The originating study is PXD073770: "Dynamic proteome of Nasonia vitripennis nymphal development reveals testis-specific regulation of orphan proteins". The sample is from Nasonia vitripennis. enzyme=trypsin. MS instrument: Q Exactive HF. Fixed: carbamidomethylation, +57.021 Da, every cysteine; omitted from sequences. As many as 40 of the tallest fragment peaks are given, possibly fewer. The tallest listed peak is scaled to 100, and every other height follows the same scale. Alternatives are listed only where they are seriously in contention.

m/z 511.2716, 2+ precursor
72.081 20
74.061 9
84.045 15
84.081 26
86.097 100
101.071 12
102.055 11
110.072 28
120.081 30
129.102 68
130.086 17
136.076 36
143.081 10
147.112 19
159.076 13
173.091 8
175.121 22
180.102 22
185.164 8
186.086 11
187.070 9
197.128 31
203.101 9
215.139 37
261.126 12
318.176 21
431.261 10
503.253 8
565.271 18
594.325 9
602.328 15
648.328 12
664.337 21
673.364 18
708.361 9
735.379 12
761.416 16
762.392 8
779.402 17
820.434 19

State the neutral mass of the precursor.
The m/z less the proton mass (1.00728), all multiplied by 2, is 1020.529 Da.

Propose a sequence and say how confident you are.
#1 EIANYLGNK (0.99)

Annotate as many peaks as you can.
84.045 Imm-E-H2O; 84.081 Imm-K-NH3; 86.097 Imm-L/I; 102.055 a1; 129.102 y1-H2O; 130.086 y1-NH3; 136.076 Imm-Y; 147.112 y1; 215.139 a2; 318.176 y3; 431.261 y4; 594.325 y5; 708.361 y6; 779.402 y7
Likely interfering peptide: TTFAVDNVR (2+), giving 203.101 b2; 503.253 y4; 602.328 y5; 673.364 y6; 820.434 y7